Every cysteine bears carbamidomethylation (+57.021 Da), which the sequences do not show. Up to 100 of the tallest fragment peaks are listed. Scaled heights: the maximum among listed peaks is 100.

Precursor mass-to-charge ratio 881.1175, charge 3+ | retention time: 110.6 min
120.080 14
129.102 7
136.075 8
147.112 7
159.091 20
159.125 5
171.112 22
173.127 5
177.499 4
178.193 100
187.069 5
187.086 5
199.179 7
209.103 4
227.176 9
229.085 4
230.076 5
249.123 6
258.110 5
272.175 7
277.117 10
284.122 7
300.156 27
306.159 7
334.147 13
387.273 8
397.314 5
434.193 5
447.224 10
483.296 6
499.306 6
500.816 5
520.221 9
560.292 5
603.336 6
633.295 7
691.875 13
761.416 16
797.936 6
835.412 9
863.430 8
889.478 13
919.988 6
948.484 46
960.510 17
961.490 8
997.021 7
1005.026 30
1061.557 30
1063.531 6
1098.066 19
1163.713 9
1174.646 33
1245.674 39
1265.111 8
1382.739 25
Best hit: LGEFWLGNDNIHALTAQGTSELRV
How sure: 99%
Modified residues: none
Matched intensity: 59%
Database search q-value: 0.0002
Labelled peaks: y3 387.273; y7 761.416; y8 889.478; y9 960.510; y10 1061.557; y11 1174.646; y12 1245.674; y13 1382.739; y13^2 691.875; y18^2 948.484; y19^2 1005.026; y20^2 1098.066; b2 171.112; b3 300.156; b4 447.224; b5 633.295; b20^2 1063.531; int HA 209.103; int ND 230.076; int EF-CO 249.123; int EF 277.117; int GEFW 520.221; imm. F 120.080; imm. W 159.091

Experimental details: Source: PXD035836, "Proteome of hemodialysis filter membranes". Sample species: Homo sapiens. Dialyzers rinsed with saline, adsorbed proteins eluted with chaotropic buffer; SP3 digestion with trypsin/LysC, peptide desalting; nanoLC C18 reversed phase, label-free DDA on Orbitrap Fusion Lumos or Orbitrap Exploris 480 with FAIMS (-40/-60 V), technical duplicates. The sample: material: hemodialysis membrane eluate; clinical group: end stage renal disease; treatment: hemodialysis; extract: chaotropic buffer elution; method: Orbitrap Fusion Lumos. The enzyme used for digestion was trypsin. Fragmentation method: HCD.